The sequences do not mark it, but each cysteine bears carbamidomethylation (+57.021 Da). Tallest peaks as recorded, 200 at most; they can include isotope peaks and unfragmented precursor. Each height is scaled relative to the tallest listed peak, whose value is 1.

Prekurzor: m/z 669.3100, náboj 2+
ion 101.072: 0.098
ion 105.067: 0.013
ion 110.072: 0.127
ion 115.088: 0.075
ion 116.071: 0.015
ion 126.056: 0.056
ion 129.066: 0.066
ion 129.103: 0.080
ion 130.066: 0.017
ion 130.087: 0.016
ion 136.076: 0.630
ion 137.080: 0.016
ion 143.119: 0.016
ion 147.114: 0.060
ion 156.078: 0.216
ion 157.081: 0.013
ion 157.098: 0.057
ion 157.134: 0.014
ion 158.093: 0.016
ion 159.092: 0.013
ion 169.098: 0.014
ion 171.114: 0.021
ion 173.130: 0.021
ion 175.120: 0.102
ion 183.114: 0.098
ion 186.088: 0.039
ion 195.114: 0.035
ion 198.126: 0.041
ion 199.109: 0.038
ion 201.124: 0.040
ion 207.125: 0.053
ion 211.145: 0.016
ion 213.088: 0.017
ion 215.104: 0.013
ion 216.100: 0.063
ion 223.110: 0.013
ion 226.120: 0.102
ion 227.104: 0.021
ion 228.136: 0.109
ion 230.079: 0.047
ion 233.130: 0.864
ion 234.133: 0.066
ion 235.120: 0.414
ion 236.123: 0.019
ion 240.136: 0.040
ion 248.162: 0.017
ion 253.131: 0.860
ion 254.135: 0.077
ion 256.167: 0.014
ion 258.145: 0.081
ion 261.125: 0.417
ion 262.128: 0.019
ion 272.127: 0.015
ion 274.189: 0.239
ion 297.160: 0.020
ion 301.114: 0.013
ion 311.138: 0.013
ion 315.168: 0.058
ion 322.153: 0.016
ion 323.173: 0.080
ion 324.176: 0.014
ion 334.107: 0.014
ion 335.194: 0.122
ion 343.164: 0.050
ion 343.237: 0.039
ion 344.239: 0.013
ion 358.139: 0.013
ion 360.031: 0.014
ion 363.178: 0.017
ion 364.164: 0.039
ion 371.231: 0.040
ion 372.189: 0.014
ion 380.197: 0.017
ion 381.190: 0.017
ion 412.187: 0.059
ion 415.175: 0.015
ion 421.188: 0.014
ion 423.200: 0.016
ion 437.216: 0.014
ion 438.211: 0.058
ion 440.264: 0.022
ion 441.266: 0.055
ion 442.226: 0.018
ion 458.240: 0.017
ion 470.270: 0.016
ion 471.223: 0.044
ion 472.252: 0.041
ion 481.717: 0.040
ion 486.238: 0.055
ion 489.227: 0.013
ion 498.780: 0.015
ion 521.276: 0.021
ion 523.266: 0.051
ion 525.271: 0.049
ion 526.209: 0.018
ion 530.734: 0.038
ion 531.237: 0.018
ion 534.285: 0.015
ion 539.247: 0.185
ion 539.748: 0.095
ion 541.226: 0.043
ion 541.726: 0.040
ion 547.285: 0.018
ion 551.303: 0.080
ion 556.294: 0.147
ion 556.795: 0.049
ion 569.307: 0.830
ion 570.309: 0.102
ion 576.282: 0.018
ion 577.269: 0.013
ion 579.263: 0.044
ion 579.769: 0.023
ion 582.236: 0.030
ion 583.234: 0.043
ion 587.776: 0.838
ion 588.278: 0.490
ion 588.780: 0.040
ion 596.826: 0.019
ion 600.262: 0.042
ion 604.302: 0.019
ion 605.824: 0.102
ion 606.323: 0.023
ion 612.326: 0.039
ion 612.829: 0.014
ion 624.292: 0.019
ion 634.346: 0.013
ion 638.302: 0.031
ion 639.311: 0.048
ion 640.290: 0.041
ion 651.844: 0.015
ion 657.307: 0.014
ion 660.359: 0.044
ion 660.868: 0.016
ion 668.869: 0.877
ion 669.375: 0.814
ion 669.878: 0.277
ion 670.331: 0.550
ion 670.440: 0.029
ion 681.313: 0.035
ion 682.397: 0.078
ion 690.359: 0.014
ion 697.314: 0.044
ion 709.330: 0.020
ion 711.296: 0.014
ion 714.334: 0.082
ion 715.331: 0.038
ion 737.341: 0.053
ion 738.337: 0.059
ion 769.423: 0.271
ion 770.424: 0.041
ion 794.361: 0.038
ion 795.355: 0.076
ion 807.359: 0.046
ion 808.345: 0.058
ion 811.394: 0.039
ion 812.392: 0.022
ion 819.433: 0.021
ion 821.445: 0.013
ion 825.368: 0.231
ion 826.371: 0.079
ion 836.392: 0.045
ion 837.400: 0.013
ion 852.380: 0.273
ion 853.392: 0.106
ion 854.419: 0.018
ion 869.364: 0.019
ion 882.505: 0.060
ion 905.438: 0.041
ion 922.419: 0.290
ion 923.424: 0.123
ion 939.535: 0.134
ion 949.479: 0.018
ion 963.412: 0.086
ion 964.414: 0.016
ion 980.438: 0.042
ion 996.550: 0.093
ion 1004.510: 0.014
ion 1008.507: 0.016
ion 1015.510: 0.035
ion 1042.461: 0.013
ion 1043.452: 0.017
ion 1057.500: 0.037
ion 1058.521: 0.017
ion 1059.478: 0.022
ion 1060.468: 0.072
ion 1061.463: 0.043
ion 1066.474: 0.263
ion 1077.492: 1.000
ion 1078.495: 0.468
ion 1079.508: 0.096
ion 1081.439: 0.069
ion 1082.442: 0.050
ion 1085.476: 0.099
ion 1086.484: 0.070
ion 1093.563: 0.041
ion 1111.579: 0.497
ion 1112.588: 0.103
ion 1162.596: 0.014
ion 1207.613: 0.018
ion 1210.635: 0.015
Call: YPPQGGGGWGQPH (prob. 99%)
Mods: none
Molecular formula: C61H80N18O17
Monoisotopic mass: 1336.5949 Da
Error: +7.9 ppm
Backbone bonds with an ion: 12 of 12
Protein match: Major prion protein (PRNP, P04156)
Precursor neutral mass: 1336.605 Da
Fragment ions: immonium Q = 101.072; immonium H = 110.072; immonium Y = 136.076; immonium Y 13C = 137.080; y1 = 156.078; y1 13C = 157.081; int QG-CO = 158.093; immonium W = 159.092; int QG = 186.088; int PP = 195.114; int PQ-CO = 198.126; int PQ = 226.120; a2 = 233.130; a2 13C = 234.133; y2-H2O = 235.120; y2-H2O 13C = 236.123; y2 = 253.131; y2 13C = 254.135; b2 = 261.125; b2 13C = 262.128; int PPQ = 323.173; int PPQ 13C = 324.176; y3-H2O = 363.178; y3-NH3 = 364.164; int PPQG = 380.197; y3 = 381.190; y4-NH3 = 421.188; int PPQGG = 437.216; y4 = 438.211; a4 = 458.240; b4 = 486.238; y11-NH3++ = 530.734; y11-NH3++ 13C = 531.237; y11++ = 539.247; y11++ 13C = 539.748; y12-NH3++ = 579.263; y12-NH3++ 13C = 579.769; y12++ = 587.776; y12++ 13C = 588.278; y12++ 13C2 = 588.780; y5 = 624.292; b7 = 657.307; y6 = 681.313; y7 = 738.337; y8 = 795.355; y9 = 852.380; y10-NH3 = 963.412; y10-NH3 13C = 964.414; y10 = 980.438; y11-NH3 = 1060.468; y11-NH3 13C = 1061.463; y11 = 1077.492; y11 13C = 1078.495; b11 = 1085.476; b11 13C = 1086.484

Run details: Sample origin: Homo sapiens. Sample details: material: cell line. Fragmentation was done with HCD.